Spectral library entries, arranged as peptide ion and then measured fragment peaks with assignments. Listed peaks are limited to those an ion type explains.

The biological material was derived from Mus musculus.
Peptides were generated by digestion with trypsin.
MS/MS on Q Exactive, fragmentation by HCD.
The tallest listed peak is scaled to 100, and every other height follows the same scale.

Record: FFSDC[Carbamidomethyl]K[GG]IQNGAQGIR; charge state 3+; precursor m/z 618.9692
- MZ=133.0429|INT=7 imm(C(cam))
- MZ=175.1188|INT=18 y(1)
- MZ=267.1485|INT=100 a(2)
- MZ=295.1441|INT=20 b(2)
- MZ=345.2251|INT=20 y(3)
- MZ=456.2545|INT=4 y(4)-NH3
- MZ=473.2840|INT=17 y(4)
- MZ=544.3212|INT=15 y(5)
- MZ=601.3434|INT=50 y(6)
- MZ=605.2330|INT=5 int(SDC[Carbamidomethyl]K[GG])
- MZ=715.3856|INT=27 y(7)
- MZ=826.4187|INT=16 y(8)-NH3
- MZ=843.4410|INT=41 y(8)
- MZ=956.5258|INT=16 y(9)
Reliability: 99%

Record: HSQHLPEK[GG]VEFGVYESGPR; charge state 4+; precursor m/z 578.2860
- MZ=175.1192|INT=5 y(1)
- MZ=205.0969|INT=6 int(FG)
- MZ=216.0973|INT=15 int(SQ)
- MZ=245.6109|INT=13 b(4)++
- MZ=255.1438|INT=6 y(2)-NH3
- MZ=265.1175|INT=15 int(YE-CO)
- MZ=293.1121|INT=5 int(YE)
- MZ=302.1524|INT=20 b(5)++
- MZ=329.1913|INT=18 y(3)
- MZ=353.1555|INT=7 b(3)
- MZ=354.6692|INT=8 y(6)++
- MZ=416.2239|INT=89 y(4)
- MZ=462.2169|INT=12 a(4)
- MZ=490.2134|INT=45 b(4)
- MZ=527.2558|INT=15 y(5)-H2O
- MZ=545.2670|INT=65 y(5)
- MZ=575.3040|INT=17 a(5)
- MZ=603.3002|INT=54 b(5)
- MZ=708.3296|INT=100 y(6)
- MZ=752.3774|INT=11 b(12)++
- MZ=801.9033|INT=5 b(13)++
- MZ=807.4016|INT=6 y(7)
- MZ=846.4183|INT=7 y(8)-H2O
- MZ=854.4210|INT=5 y(14)++
- MZ=864.4143|INT=27 y(8)
- MZ=1011.4845|INT=6 y(9)
- MZ=1140.5266|INT=6 y(10)
Reliability: 99%